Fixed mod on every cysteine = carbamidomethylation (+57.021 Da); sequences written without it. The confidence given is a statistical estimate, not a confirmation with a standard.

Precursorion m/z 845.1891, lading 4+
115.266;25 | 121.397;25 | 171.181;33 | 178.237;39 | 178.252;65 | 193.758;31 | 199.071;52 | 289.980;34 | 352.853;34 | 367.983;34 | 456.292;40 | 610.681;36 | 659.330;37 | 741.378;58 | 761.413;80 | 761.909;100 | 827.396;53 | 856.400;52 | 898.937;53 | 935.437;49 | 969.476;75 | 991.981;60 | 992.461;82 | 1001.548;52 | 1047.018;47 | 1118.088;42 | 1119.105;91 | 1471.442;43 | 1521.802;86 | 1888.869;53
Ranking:
  AGTLLAIGIISSGIQDACDPASALLLDHVQSDR 60%
Assigned peaks:
761.909 → y14(2+) iso1
1521.802 → y14
761.413 → y14(2+)
969.476 → y8
991.981 → y18(2+)
741.378 → y6
898.937 → y16(2+)
856.400 → y7
1047.018 → y19-H2O(2+)
456.292 → b5

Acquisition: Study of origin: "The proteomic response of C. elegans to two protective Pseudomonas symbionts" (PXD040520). The material is from Caenorhabditis elegans. Sample conditions: material: whole body; genotype: wild type; treatment: Escherichia coli OP50 (control); time: 12 h post L4 (young adult); medium: peptone-free medium plates. Proteins were cut into peptides with trypsin. Data were collected with HCD fragmentation on Orbitrap Fusion Lumos.